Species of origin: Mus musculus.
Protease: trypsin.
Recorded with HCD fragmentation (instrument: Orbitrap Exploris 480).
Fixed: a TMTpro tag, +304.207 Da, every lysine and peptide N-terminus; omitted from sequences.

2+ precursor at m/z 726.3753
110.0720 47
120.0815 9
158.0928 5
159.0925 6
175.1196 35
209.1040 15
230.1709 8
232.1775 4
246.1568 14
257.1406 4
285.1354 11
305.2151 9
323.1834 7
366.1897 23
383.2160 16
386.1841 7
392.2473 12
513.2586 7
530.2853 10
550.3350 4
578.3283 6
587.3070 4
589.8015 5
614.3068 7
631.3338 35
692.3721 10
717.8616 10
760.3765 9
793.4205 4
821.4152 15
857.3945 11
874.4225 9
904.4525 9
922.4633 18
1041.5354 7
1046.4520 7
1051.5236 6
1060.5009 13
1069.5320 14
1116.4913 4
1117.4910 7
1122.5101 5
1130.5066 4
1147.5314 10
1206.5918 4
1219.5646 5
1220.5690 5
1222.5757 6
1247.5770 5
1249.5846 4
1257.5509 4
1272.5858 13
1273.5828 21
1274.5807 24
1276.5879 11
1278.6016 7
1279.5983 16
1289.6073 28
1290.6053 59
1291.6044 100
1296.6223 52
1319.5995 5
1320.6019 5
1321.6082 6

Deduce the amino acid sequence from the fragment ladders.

The neutral mass calculated from the precursor m/z 726.3753 and charge 2+ is 1450.736 Da.

The y-ion series, read from the C-terminus, with a start of 19.018 (water plus a proton):
y1 175.1196: +156.1018 = R
y2 246.1568: +71.0372 = A
y3 383.2160: +137.0592 = H
y4 530.2853: +147.0693 = F
y5 631.3338: +101.0485 = T
y6 760.3765: +129.0427 = E
y7 874.4225: +114.0460 = N
y8 1060.5009: +186.0784 = W
MH+ exceeds the last y ion by 391.24, corresponding to S with the terminal +304.21

The b-ion series, read from the N-terminus, with a start of 1.007 (one proton):
b1 392.2473: +391.2400 = S with the terminal +304.21
b2 578.3283: +186.0810 = W
b3 692.3721: +114.0438 = N
b4 821.4152: +129.0431 = E
b5 922.4633: +101.0481 = T
b6 1069.5320: +147.0687 = F
b7 1206.5918: +137.0598 = H
Step from the last b ion to MH+ less water: 227.14 = perhaps A + R, or L/I + N, or Q + V (order unknown)

Result: SWNETFHAR, 1450.728 Da (calculated).

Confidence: 99%
Marked peaks:
m/z 110.0720: H immonium
m/z 120.0815: F immonium
m/z 158.0928: y1-NH3
m/z 159.0925: W immonium
m/z 175.1196: y1
m/z 209.1040: int(HA)
m/z 246.1568: y2
m/z 257.1406: int(FH-CO)
m/z 285.1354: int(FH)
m/z 305.2151: tag ion
m/z 366.1897: y3-NH3
m/z 383.2160: y3
m/z 386.1841: int(TFH)
m/z 392.2473: b1
m/z 513.2586: y4-NH3
m/z 530.2853: y4
m/z 550.3350: a2
m/z 578.3283: b2
m/z 614.3068: y5-NH3
m/z 631.3338: y5
m/z 692.3721: b3
m/z 717.8616: p-NH3^2
m/z 760.3765: y6
m/z 793.4205: a4
m/z 821.4152: b4
m/z 857.3945: y7-NH3
m/z 874.4225: y7
m/z 904.4525: b5-H2O
m/z 922.4633: b5
m/z 1041.5354: a6
m/z 1051.5236: b6-H2O
m/z 1060.5009: y8
m/z 1069.5320: b6
m/z 1206.5918: b7